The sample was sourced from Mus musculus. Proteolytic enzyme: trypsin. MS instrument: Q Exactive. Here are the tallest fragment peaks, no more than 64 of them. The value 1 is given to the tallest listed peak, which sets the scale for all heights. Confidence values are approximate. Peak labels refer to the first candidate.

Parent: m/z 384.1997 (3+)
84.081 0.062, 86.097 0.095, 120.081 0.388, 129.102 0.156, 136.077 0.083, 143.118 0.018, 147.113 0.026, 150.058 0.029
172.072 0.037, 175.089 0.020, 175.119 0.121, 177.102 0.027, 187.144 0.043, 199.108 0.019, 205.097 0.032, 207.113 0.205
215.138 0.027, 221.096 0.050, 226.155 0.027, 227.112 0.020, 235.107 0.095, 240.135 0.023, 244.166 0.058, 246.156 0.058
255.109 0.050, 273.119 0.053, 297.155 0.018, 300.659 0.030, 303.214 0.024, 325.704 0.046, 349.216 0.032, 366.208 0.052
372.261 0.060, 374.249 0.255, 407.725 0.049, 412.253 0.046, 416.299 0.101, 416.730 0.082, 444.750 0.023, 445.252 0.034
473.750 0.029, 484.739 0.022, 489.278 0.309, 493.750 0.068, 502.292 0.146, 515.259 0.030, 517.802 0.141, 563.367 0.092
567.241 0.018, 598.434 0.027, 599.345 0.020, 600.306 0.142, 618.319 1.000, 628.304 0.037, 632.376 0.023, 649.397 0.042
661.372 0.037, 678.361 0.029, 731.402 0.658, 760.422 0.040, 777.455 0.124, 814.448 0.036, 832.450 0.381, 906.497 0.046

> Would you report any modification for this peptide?
No.

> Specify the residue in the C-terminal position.
R, that is, arginine.

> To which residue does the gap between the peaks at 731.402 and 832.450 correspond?
A gap of 101.048 fits threonine (T), residue mass 101.048.

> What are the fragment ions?
175.119	y1 +R
246.156	y2 +A
374.249	y3 +K
489.278	y4 +D
618.319	y5 +E
731.402	y6 +L
366.208	y6^2
832.450	y7 +T
416.730	y7^2
473.750	y8^2 +N
205.097	b2 +FG
600.306	y5-18
300.659	y5-18^2
814.448	y7-18
407.725	y7-18^2
493.750	y9-17^2
515.259	b5-18
177.102	a2
172.072	internal GN
187.144	internal TL-28
215.138	internal TL
255.109	internal GNT-18
273.119	internal GNT
84.081	immonium K-17
86.097	immonium L/I
120.081	immonium F

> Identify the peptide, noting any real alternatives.
FGNTLEDKAR
Est. probability: 99%

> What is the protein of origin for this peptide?
Apolipoprotein C-I (Apoc1, P34928), residues 44 to 53.

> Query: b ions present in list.
b2.

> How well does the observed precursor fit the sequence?
The calculated m/z equals 384.1999; accordingly, the error equals -0.5 ppm.

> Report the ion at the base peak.
It is y5 at m/z 618.319: the last 5 residues (EDKAR), charge 1+.